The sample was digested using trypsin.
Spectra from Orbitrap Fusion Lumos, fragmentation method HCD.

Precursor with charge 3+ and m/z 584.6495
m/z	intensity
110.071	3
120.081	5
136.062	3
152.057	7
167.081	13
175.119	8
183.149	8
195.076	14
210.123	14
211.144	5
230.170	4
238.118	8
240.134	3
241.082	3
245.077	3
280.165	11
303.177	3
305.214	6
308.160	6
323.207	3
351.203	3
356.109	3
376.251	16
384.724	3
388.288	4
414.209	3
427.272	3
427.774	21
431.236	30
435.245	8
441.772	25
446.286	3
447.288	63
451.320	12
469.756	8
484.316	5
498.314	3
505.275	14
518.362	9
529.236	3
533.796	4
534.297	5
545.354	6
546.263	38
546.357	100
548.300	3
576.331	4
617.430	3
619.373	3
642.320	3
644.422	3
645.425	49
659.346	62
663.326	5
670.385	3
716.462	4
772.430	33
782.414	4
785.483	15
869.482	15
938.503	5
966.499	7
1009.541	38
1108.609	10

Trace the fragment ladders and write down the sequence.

The 3+ precursor at m/z 584.6495 corresponds to a neutral mass of 1750.927 Da.

From a start of water plus a proton (19.018), the y ions read from the C-terminal end:
y1 175.119: +156.101 = R
y2 303.177: +128.058 = Q
y3 431.236: +128.059 = Q
y4 546.263: +115.027 = D
y5 659.346: +113.083 = L/I
y6 772.430: +113.084 = L/I
y7 869.482: +97.052 = P
Delta (MH+ - last y): 882.45 = a gap of unknown composition

b series read N-terminus first; origin at a proton (1.007):
b1 376.251: +375.244 = A with the terminal +304.21
b2 447.288: +71.037 = A
b3 546.357: +99.069 = V
b4 645.425: +99.068 = V
b5 716.462: +71.037 = A

b 716.462 plus y 869.482 differs from the neutral mass plus two protons by 167.00 = S(+79.97)

The matched sequence, [TMTpro]-AAVVAS[Phospho]PLLDQQR, has a theoretical mass of 1750.930 Da. Note that the steps do not separate L from I.

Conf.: 0.99
Fragment ions: 175.119: y1 +R, 303.177: y2 +Q, 431.236: y3 +Q, 546.263: y4 +D, 659.346: y5 +L, 772.430: y6 +L, 869.482: y7 +P, 435.245: y7²⁺, 376.251: b1 +[TMTpro]-A, 447.288: b2 +A, 546.357: b3 +V, 645.425: b4 +V, 716.462: b5 +A, 414.209: y3-NH3, 529.236: y4-NH3, 642.320: y5-NH3, 938.503: y8-H3PO4, 469.756: y8-H3PO4²⁺, 1009.541: y9-H3PO4, 505.275: y9-H3PO4²⁺, 1108.609: y10-H3PO4, 785.483: b6-H3PO4, 518.362: a3, 617.430: a4, 183.149: int PL-CO, 211.144: int PL, 305.214: intact tag